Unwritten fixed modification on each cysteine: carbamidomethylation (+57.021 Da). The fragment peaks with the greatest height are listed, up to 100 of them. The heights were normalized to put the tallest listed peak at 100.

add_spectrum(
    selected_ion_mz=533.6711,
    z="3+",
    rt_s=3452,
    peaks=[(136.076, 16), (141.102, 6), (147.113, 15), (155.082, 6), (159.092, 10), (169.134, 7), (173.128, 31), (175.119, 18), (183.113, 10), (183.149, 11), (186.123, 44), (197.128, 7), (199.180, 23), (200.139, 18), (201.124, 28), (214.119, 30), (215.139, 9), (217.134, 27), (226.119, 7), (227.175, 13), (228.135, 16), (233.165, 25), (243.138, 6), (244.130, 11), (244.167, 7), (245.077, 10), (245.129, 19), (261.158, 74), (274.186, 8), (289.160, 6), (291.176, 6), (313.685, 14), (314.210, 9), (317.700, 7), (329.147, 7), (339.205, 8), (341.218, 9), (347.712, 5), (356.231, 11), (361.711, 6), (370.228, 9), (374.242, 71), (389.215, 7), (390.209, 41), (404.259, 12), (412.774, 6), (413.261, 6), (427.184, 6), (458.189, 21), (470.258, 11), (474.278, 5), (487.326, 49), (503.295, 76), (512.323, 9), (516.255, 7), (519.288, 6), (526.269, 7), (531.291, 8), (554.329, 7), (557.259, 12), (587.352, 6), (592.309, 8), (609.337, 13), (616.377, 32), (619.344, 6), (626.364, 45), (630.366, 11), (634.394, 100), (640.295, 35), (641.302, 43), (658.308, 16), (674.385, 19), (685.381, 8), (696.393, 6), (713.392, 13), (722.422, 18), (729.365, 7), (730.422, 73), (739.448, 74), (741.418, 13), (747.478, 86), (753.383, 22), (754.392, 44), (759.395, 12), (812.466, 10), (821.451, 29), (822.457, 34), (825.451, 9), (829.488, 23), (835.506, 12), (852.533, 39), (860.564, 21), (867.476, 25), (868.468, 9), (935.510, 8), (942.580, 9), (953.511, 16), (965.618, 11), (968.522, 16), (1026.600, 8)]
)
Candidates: {"AKVNVNLLIFLLNK": "99%"}
Modifications: none | Formula: C76H131N19O18 | Calculated mass: 1597.9919 Da | Error: -0.3 ppm | Bonds covered: 10 of 13 | Observed mass: 1597.991 Da
Peaks accounted for:
m/z 141.10: b3-H2O^2
m/z 147.11: y1
m/z 183.11: b2-NH3
m/z 200.14: b2
m/z 244.13: y2-NH3
m/z 244.17: y4^2
m/z 261.16: y2
m/z 313.69: b6^2
m/z 317.70: y5^2
m/z 341.22: NLL internal
m/z 356.23: y3-H2O
m/z 361.71: b7-NH3^2
m/z 370.23: b7^2
m/z 374.24: y3
m/z 487.33: y4
m/z 512.32: b5
m/z 609.34: b6-NH3
m/z 626.36: b6
m/z 634.39: y5
m/z 722.42: b7-NH3
m/z 739.45: b7
m/z 747.48: y6
m/z 835.51: b8-NH3
m/z 852.53: b8
m/z 860.56: y7
m/z 965.62: b9

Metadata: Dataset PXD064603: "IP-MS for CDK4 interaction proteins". In terms of species, the sample is from Homo sapiens. Sample conditions: strain: HEK-293T; material: cells; genotype: Flag-CDK4 overexpression; treatment: anti-Flag immunoprecipitation; time: 48 h after transfection; extract: Flag M2-agarose pull-down, SDS-PAGE. Proteins were cut into peptides with trypsin. Tandem mass spectra were obtained on Orbitrap Fusion Lumos by means of HCD fragmentation.